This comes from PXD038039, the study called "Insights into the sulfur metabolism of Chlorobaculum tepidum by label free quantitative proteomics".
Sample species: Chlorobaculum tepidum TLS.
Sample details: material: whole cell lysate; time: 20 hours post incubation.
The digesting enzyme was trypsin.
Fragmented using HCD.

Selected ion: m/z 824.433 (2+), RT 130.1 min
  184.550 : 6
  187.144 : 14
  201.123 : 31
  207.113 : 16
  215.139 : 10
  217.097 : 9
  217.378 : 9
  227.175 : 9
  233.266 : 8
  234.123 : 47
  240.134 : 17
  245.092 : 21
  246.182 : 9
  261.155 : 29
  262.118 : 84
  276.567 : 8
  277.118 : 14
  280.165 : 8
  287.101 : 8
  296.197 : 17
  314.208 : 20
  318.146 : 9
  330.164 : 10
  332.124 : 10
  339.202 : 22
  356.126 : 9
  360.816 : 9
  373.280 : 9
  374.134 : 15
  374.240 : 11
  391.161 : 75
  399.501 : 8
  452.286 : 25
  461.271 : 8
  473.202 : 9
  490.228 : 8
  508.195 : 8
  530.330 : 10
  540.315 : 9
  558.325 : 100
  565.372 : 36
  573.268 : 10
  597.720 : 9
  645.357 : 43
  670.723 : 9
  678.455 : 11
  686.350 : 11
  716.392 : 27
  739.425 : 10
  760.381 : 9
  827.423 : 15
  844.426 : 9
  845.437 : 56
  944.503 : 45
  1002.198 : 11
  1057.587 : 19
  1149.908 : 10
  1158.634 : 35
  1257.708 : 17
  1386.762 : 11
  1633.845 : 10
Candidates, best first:
* NFEVTLVEASPSLGGK, 0.99
Modified residues: none
Formula: C73H118N18O25
Calculated mass: 1646.8516 Da
Explained intensity: 69%
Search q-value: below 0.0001
Protein match: Carotenoid phi-ring synthase (crtU, Q8KFK3)
Protein positions: 79-94
Organism: Chlorobaculum tepidum
Order taken from the database: N1-F2, G14-K16
Peak identities: 558.325 y6; 262.118 b2; 391.161 b3; 845.437 y9; 234.123 a2; 944.503 y10; 645.357 y7; 1158.634 y12; 201.123 internal VT; 261.155 y3; 716.392 y8; 245.092 b2-NH3; 314.208 internal VTL; 1057.587 y11; 1257.708 y13; 296.197 internal VTL-H2O; 374.134 b3-NH3; 827.423 y9-H2O; 187.144 internal TL-CO; 277.118 internal FE; 374.240 y4; 686.350 b6-H2O; 573.268 b5-H2O; 215.139 internal TL; 330.164 internal EVT; 540.315 y6-H2O; 473.202 b4-NH3; 461.271 y5; 490.228 b4